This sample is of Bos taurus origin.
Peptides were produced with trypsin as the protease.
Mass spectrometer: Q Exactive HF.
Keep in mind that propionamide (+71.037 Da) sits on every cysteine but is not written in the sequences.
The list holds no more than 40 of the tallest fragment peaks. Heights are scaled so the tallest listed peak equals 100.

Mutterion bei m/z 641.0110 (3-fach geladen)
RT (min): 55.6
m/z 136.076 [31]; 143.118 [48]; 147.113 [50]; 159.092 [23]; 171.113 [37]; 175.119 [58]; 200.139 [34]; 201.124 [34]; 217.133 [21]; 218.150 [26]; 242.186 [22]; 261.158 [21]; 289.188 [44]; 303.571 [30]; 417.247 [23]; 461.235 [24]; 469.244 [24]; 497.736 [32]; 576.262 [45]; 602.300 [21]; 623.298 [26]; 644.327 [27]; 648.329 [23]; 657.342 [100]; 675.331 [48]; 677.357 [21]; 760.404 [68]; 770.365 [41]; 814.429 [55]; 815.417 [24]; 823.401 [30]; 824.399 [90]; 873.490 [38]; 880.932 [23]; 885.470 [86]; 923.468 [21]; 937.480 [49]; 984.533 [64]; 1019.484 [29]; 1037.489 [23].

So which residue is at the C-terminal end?
K = lysine.

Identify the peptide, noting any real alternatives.
AVLKEGTDAVIM[Oxidation]M[Oxidation]LQAAK
Probability: 0.99

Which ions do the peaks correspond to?
y1 = 147.11, y2 = 218.15, y3 = 289.19, y4 = 417.25, y6 = 677.36, y7 = 824.40, y8 = 937.48, y8^2+ = 469.24, b2 = 171.11, b8 = 814.43, b9 = 885.47, b10 = 984.53, y2-H2O = 200.14, y2-NH3 = 201.12, y7-CH4SO = 760.40, y8-CH4SO = 873.49, a2 = 143.12, int(LK) = 242.19

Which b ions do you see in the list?
b2, b8, b9 and b10.